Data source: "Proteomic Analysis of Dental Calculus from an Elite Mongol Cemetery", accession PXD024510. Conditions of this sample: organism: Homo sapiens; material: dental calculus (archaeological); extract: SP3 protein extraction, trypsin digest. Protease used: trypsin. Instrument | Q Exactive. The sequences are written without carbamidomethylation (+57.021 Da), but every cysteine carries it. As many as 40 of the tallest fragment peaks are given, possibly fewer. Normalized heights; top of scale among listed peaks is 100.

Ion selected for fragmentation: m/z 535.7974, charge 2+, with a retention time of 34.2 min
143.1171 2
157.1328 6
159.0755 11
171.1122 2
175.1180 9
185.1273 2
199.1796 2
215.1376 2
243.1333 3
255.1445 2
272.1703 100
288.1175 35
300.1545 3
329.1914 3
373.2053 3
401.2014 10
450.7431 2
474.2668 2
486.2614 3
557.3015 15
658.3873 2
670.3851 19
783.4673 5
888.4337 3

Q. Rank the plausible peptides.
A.
1. TGEIIAVDPR (prob. 0.99)

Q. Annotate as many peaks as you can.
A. 143.1171 [AV-CO internal], 157.1328 [IA-CO internal], 159.0755 [b2], 171.1122 [AV internal], 175.1180 [y1], 185.1273 [IA internal], 215.1376 [EI-CO internal], 243.1333 [EI internal], 255.1445 [y2-NH3], 272.1703 [y2], 288.1175 [b3], 300.1545 [GEI internal], 373.2053 [a4], 401.2014 [b4], 486.2614 [y4], 557.3015 [y5], 670.3851 [y6], 783.4673 [y7]

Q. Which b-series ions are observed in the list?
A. b2, b3 and b4.

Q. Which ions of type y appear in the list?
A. y1, y2, y4, y5, y6 and y7.